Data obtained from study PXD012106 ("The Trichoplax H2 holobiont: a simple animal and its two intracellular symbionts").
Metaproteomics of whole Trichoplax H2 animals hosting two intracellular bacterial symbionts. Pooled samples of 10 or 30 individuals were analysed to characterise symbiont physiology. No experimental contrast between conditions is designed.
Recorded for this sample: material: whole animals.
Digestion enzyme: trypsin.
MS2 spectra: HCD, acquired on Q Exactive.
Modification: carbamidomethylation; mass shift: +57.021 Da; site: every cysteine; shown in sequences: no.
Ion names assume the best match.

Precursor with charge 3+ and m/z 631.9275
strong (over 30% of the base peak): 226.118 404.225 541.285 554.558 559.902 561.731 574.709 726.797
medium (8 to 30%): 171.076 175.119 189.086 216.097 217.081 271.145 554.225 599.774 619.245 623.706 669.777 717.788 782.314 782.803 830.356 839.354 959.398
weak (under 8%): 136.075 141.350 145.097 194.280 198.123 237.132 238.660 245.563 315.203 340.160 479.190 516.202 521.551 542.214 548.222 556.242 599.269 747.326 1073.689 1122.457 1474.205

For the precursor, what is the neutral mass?
1892.761 Da, found by subtracting 1.00728 from the m/z and multiplying the difference by 3.

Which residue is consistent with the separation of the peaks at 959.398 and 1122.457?
Observed difference: 163.059. Matching residue: tyrosine (Y). Residue mass: 163.063.

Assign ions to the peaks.
| m/z | ion |
|---|---|
| 136.075 | Y immonium |
| 175.119 | y1 |
| 189.086 | a2 |
| 198.123 | int(PQ-CO) |
| 216.097 | int(NT) |
| 217.081 | b2 |
| 226.118 | int(PQ) |
| 271.145 | y5^2 |
| 340.160 | int(PQN) |
| 404.225 | y4 |
| 541.285 | y5 |
| 556.242 | b5 |
| 559.902 | y14^3 |
| 561.731 | y9^2 |
| 619.245 | y10^2 |
| 669.777 | y11^2 |
| 717.788 | y12-H2O^2 |
| 726.797 | y12^2 |
| 782.314 | y13-NH3^2 |
| 830.356 | y7 |
| 839.354 | y14^2 |
| 959.398 | y8 |
| 1122.457 | y9 |

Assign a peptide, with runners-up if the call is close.
TDPQNTDYECEHGATR
Match confidence: 99%
Other contenders: -